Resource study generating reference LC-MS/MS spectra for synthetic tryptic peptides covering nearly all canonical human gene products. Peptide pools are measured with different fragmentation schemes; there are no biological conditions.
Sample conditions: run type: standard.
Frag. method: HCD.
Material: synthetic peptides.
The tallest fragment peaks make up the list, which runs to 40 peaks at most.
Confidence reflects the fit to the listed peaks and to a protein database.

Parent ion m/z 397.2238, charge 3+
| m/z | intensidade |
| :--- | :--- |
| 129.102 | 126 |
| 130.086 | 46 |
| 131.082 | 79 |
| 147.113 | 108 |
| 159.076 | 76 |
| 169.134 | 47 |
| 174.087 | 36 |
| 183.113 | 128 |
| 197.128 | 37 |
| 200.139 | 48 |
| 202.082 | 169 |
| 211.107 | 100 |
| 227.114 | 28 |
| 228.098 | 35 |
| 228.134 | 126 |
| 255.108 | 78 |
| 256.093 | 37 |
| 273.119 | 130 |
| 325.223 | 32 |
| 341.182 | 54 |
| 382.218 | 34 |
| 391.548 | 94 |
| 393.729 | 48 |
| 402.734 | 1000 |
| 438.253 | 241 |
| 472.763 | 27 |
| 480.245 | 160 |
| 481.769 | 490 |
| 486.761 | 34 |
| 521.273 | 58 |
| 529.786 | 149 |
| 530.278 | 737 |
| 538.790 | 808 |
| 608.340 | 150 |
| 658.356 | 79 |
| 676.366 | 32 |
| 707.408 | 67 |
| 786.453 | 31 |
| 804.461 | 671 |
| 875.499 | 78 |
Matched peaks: 147.113 = y1; 480.245 = y4; 608.340 = y5; 707.408 = y6; 804.461 = y7; 402.734 = y7^2; 875.499 = y8; 438.253 = y8^2; 481.769 = y9^2; 538.790 = y10^2; 228.134 = b2; 129.102 = y1-H2O; 130.086 = y1-NH3; 786.453 = y7-H2O; 393.729 = y7-H2O^2; 472.763 = y9-H2O^2; 529.786 = y10-H2O^2; 530.278 = y10-NH3^2; 211.107 = b2-NH3; 200.139 = a2; 391.548 = precursor-NH3^3; 131.082 = int(SA-CO); 159.076 = int(SA); 169.134 = int(PV-CO); 174.087 = int(NS-CO); 197.128 = int(PV); 202.082 = int(NS); 255.108 = int(NSA-H2O); 273.119 = int(NSA); 325.223 = int(PVK); 658.356 = int(PVKGFE)
Matches:
1. LNSAPVKGFEK	99%
Elemental formula: C54H88N14O16
Backbone bonds with an ion: 8 of 10
Stretches of unproven order: G8-E10